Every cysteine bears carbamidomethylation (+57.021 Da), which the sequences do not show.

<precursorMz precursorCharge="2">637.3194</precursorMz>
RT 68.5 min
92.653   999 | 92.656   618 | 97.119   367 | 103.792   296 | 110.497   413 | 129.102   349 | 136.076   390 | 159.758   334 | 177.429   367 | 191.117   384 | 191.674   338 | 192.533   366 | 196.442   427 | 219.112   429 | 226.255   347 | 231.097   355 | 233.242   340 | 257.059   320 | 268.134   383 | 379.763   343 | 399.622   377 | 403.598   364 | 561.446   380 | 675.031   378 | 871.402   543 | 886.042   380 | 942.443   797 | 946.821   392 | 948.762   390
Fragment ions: Imm-Y at 136.08, a(2) at 191.12, b(2) at 219.11, y(8) at 871.40, y(9) at 942.44
Proposed sequence: AFLAGAYYGQGR
Confidence: 90%
Matched intensity: 21%
Bond coverage: 3 of 11
From protein: Si:ch211-210b2.2 (LOC115569421, A0A671TIB5)
Precursor neutral mass: 1272.624 Da
Stretches of unproven order: A1-F2, G5-R12

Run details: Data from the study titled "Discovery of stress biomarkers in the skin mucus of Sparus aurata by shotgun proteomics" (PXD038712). Taxonomy: Sparus aurata. Sample details: material: skin mucus; treatment: hypoxia. The digestion used trypsin. Instrument | Q Exactive.